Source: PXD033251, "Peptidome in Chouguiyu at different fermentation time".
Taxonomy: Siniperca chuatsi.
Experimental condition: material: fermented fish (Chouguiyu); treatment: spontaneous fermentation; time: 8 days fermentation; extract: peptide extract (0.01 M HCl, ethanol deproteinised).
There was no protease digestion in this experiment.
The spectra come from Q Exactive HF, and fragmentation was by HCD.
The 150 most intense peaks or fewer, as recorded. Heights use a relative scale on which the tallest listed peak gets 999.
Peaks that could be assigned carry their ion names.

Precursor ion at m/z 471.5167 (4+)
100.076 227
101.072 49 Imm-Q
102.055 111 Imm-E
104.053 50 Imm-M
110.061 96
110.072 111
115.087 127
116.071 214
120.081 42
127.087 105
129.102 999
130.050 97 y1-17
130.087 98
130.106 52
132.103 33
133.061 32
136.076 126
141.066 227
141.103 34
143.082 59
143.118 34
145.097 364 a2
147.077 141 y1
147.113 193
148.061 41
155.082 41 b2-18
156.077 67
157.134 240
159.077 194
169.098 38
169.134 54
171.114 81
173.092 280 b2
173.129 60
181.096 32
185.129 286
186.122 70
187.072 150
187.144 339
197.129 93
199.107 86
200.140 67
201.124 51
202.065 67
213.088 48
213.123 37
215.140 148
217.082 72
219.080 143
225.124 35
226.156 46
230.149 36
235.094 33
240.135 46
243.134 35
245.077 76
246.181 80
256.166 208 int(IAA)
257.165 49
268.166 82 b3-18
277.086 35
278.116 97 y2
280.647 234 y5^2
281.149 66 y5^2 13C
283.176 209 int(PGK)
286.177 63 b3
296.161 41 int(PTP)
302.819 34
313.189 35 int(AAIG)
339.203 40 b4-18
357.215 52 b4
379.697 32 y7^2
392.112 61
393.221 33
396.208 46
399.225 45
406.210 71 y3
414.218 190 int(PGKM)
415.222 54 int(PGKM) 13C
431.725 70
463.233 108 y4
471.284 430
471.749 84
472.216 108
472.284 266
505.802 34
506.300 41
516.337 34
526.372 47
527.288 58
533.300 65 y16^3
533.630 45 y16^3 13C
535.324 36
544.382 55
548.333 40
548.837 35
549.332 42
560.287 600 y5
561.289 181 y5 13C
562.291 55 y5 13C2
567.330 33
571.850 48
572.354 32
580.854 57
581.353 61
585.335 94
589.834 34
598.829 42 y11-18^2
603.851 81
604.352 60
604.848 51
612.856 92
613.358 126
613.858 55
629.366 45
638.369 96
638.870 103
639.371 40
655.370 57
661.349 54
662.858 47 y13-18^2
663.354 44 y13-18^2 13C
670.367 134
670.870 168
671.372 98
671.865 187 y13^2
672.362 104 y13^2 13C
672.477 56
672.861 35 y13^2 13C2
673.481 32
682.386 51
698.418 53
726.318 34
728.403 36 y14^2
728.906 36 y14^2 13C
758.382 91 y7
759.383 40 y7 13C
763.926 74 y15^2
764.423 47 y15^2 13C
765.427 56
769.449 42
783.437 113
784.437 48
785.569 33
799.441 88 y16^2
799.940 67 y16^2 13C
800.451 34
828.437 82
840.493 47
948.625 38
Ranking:
#1 ATIAAIGAKKAEPTPGKMQ | confident, 99%
Calculated monoisotopic mass: 1882.0346 Da; Backbone bonds with an ion: 11 of 18; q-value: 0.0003; Neutral mass: 1882.038 Da; Order not shown by the fragments: A1-T2, G7-E12, P13-T14